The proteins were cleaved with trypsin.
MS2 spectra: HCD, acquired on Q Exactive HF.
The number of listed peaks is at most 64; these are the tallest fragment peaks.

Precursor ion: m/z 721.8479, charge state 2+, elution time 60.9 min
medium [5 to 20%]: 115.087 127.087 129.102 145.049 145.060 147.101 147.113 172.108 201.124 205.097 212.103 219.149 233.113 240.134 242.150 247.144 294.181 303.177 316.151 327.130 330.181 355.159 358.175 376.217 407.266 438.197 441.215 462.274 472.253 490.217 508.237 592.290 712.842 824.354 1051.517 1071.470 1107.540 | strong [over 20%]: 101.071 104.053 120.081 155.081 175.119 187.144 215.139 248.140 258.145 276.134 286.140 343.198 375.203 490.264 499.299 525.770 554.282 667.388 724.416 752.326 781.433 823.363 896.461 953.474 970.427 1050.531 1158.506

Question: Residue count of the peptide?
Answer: Peptide length = 15 residues.

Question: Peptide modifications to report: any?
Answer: Yes. To be listed: deamidation on N7.

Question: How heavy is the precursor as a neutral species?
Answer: First m/z − 1.00728, then × 2: 1441.681 Da.

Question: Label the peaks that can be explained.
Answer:
y(1): 175.119
y(2): 303.177
y(4): 499.299
y(6): 667.388
y(7): 724.416
y(8): 781.433
y(9): 896.461
y(10): 953.474
y(11): 1050.531
y(11)++: 525.770
y(12): 1107.540
y(12)++: 554.282
b(2): 205.097
b(5): 490.217
parent-H2O++: 712.842
internal GPG: 212.103
internal GPGN[+0.9840]: 327.130
immonium Q: 101.071
immonium M: 104.053
immonium F: 120.081

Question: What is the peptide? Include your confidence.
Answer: FGMGPGN[+0.9840]GGPAPVQR, 99%

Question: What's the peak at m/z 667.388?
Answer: m/z 667.388, ion y(6), the last 6 residues (PAPVQR), charge 1+.

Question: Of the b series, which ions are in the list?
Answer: b2 and b5.

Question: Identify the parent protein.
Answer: Alpha-tubulin N-acetyltransferase (CHLRE_07g345150v5, A0A2K3DKX5), residues 452 to 466.

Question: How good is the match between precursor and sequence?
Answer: We calculate m/z 721.8459, so the error is +2.8 ppm.